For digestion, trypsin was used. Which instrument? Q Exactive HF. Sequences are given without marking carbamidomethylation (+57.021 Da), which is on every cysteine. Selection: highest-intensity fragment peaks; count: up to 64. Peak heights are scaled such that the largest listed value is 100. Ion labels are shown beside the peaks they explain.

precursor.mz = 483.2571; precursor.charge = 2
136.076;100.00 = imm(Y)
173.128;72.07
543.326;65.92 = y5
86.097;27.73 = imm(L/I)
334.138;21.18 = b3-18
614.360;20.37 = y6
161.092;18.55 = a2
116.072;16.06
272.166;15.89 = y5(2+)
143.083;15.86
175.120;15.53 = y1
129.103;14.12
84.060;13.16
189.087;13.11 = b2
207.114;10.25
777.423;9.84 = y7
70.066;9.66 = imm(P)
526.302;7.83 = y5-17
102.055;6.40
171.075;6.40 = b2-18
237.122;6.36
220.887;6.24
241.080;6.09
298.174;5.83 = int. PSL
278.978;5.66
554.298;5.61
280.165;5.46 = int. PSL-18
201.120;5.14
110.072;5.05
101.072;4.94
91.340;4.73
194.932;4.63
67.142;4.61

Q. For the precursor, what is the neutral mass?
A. By the relation M = (m/z − 1.00728) × 2, M is 964.500 Da.

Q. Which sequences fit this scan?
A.
  STYAPSLAR, firm